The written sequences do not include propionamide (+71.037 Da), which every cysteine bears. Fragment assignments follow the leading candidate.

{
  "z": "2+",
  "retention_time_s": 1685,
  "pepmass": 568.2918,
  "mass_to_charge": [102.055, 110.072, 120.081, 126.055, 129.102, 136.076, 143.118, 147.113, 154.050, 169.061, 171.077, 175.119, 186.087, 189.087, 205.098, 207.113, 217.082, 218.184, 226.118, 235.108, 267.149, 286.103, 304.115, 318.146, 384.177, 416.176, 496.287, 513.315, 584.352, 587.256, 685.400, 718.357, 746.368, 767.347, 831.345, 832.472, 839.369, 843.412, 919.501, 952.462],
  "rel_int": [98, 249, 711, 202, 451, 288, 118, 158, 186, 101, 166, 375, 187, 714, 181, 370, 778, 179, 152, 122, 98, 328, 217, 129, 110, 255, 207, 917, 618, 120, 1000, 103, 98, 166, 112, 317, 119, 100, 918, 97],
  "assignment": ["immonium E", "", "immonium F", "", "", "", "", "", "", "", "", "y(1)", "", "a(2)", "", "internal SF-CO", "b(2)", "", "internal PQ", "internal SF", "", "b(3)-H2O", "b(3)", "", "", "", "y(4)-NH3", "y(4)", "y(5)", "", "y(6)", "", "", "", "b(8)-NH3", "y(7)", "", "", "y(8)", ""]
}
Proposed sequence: SESFTAPQLR
Probability correct: 99%
Other candidates: none
PTMs: none
Elemental formula: C49H78N14O17
Calculated mass: 1134.5669 Da
Precursor error: +1.9 ppm
Bond coverage: 6 of 9
Neutral mass: 1134.569 Da

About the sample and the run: Cleaved with trypsin. Measured on Q Exactive.